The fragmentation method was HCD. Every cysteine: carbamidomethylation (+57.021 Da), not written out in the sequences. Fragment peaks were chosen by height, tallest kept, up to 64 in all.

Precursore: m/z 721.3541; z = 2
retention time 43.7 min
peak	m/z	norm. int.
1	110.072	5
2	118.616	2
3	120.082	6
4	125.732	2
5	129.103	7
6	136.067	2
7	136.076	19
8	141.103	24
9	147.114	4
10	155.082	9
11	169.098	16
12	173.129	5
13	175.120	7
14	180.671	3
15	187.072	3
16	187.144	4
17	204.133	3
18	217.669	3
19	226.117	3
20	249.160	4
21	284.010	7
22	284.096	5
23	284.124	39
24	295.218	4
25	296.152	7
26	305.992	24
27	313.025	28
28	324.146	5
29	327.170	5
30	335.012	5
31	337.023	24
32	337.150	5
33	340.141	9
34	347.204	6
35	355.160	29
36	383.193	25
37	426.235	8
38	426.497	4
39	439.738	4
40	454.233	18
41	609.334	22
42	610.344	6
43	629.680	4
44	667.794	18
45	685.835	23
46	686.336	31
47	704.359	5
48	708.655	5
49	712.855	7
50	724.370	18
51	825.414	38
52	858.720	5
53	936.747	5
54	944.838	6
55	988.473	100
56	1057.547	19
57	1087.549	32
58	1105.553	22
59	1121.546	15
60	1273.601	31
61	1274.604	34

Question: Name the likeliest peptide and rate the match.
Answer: APGEVYTDYVATR
How sure: firm, 99%
Next best: none in contention

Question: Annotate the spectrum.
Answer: y1 at 175.120 | y3 at 347.204 | y5 at 609.334 | y6 at 724.370 | y7 at 825.414 | y8 at 988.473 | y9 at 1087.549 | y11 at 1273.601 | y12++ at 685.835 | b2 at 169.098 | b3 at 226.117 | b4 at 355.160 | b5 at 454.233 | b4-H2O at 337.150 | a2 at 141.103 | a4 at 327.170 | a5 at 426.235 | int. PG at 155.082 | int. GE at 187.072 | int. PGE at 284.124 | int. PGEV at 383.193 | Y immonium at 136.076 | y12++ isotope at 686.336 | y11 isotope at 1274.604